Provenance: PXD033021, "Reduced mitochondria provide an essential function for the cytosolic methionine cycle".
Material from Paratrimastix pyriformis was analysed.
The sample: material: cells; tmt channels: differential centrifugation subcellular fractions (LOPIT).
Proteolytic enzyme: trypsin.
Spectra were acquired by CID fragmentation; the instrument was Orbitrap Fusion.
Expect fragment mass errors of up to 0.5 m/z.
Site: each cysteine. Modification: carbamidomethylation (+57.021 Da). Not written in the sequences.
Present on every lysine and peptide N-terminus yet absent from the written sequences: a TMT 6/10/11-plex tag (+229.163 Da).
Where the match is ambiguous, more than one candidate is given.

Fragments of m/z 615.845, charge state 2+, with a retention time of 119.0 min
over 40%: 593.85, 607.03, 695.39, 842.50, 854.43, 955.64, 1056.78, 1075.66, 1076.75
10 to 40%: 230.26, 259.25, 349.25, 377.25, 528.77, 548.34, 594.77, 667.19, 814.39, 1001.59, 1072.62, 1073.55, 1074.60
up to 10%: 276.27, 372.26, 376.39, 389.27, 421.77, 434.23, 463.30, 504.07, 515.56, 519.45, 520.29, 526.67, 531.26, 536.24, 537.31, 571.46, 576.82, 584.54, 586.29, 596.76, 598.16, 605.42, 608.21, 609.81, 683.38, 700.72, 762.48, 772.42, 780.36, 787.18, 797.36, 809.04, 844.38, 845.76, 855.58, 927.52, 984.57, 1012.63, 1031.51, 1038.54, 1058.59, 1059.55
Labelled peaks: y(2) (276.27), y(3) (389.27), y(4) (536.24), y(5) (683.38), y(6) (797.36), y(7) (854.43), b(1) (377.25), b(2) (434.23), b(3) (548.34), b(4) (695.39), b(5) (842.50), b(6) (955.64), b(7) (1056.78), y(2)-NH3 (259.25), y(3)-NH3 (372.26), y(6)-NH3 (780.36), b(3)-NH3 (531.26), b(7)-H2O (1038.54), a(1) (349.25), a(3) (520.29), a(6) (927.52), precursor-H2O^2 (607.03), y(4) M+1 (537.31), y(7) M+1 (855.58)
Candidates:
* FGNFFITR: confident, 99%
PTMs: only the fixed ones
Share of listed intensity explained: 52%
Backbone bonds with an ion: 7 of 7
Taxon: Paratrimastix pyriformis